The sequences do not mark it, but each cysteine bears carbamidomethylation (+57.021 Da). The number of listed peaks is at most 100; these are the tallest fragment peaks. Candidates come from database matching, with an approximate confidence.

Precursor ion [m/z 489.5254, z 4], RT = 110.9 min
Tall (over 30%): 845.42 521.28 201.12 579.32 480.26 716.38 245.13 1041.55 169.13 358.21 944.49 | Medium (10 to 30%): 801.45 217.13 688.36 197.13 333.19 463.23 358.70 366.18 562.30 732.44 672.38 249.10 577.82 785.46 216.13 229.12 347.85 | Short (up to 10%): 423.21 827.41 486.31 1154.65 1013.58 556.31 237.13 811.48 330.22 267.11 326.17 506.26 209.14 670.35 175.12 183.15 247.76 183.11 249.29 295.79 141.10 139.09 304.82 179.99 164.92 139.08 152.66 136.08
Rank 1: DLSKPFILPVEHVFSAR
Estimated confidence: 99%
Runners-up: nothing close
Mods: none; Formula: C92H143N23O24; Precursor error: +2.5 ppm; Intensity explained: 88%; Observed mass: 1954.072 Da; Residues the ladder does not order: D1-L2, S3-F6, S15-A16
Peak identities: y1+ 175.12; y3+ 333.19; y4+ 480.26; y5+ 579.32; y6+ 716.38; y6++ 358.70; y7+ 845.42; y7++ 423.21; y8+ 944.49; y9+ 1041.55; y9++ 521.28; y9+++ 347.85; y10++ 577.82; b2+ 229.12; b6+ 688.36; b7+ 801.45; y4-NH3+ 463.23; y5-NH3+ 562.30; y7-H2O+ 827.41; b6-H2O+ 670.35; a2+ 201.12; internal PV-CO 169.13; internal PV 197.13; internal HV-CO 209.14; internal SK 216.13; internal PF-CO 217.13; internal HV 237.13; internal PF 245.13; internal EH-H2O 249.10; internal EH 267.11; internal PVE 326.17; internal PFI 358.21; internal VEH 366.18; internal KPFI 486.31

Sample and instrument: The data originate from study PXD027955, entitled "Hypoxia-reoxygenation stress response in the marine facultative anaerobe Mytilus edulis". The sample was prepared from Mytilus edulis. Protein digestion was performed with trypsin. Recorded on Q Exactive.